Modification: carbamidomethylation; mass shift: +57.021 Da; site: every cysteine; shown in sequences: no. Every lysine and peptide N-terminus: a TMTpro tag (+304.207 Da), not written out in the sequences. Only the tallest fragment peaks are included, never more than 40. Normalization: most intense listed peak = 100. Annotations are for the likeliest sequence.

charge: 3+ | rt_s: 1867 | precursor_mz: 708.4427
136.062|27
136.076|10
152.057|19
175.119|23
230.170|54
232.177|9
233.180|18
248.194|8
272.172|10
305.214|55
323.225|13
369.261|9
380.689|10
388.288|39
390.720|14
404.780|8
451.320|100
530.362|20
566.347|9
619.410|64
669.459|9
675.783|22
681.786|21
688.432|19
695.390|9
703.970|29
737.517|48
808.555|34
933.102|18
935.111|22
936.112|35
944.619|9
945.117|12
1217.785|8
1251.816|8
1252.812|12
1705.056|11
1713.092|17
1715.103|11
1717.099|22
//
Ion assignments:
m/z 451.320: y1+
m/z 619.410: y3+
m/z 737.517: b1+
m/z 369.261: b1++
m/z 808.555: b2+
m/z 404.780: b2++
m/z 669.459: b4++
m/z 688.432: y4-H3PO4+
m/z 1217.785: y6-H3PO4+
m/z 703.970: b5-H3PO4++
m/z 675.783: p-H3PO4+++
m/z 305.214: cleaved tag
Hits:
#1 KAPKS(ph)PAK (confidence 0.98)
Modifications: phosphorylation on S5; Elemental formula: C69[13C]28H168N15[15N]8O25P; Calculated monoisotopic mass: 2122.3022 Da; Precursor error: +1.9 ppm; Intensity explained: 45%; Bonds covered: 5 of 7; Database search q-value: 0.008; Taxon: Mus musculus

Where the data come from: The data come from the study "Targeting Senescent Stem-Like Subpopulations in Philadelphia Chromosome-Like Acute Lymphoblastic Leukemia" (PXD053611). The sample derives from Mus musculus. Recorded for this sample: run type: fraction series; material: leukemia cells from xenograft; health: CRLF2-rearranged Ph-like B-cell acute lymphoblastic leukemia; treatment: ruxolitinib in vivo; extract: TiO2 phosphopeptide enrichment; mixed channels: ruxolitinib 0, 3, 7, 28, 56 days in two xenograft models; fraction: 6. The peptides come from proteins digested with trypsin. How were the spectra acquired? On Q Exactive HF, using HCD.